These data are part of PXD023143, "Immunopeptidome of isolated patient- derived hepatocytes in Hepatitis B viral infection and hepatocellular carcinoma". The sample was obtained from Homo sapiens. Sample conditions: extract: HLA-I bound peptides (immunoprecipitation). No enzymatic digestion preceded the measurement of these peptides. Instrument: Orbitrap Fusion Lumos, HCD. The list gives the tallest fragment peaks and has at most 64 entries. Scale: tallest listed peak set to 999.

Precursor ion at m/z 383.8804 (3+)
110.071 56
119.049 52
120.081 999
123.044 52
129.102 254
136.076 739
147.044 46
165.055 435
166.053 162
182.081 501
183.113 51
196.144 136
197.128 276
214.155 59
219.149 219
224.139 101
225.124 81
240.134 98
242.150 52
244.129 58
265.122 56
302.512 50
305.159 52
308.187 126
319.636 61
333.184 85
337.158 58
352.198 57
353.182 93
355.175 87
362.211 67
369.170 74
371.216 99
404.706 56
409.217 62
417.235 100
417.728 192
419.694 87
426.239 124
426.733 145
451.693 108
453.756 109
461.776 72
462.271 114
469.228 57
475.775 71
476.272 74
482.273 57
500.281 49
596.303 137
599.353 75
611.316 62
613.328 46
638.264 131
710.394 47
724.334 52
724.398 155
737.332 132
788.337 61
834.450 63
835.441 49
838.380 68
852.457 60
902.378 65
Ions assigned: imm Y at 136.076; y1+ at 182.081; a2+ at 214.155; b2-H2O+ at 224.139; b2-NH3+ at 225.124; b2+ at 242.150; b3-H2O+ at 352.198; b3-NH3+ at 353.182; b6-H2O++ at 362.211; b6++ at 371.216; b7-H2O++ at 426.239; b7-NH3++ at 426.733; b8-H2O++ at 475.775; b8-NH3++ at 476.272; internal QKDK at 500.281; b5-NH3+ at 596.303; b5+ at 613.328; b6-NH3+ at 724.398; b7-NH3+ at 852.457
Possible peptides: {"QLQKDKQVY": 0.99}
Mods: none | Mass error: +0.3 ppm | Backbone bonds with an ion: 4 of 8 | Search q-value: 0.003 | Protein: Guanine nucleotide-binding protein G(s) subunit alpha isoforms short (GNAS, P63092) | Location: 29-37 | Neutral mass: 1148.619 Da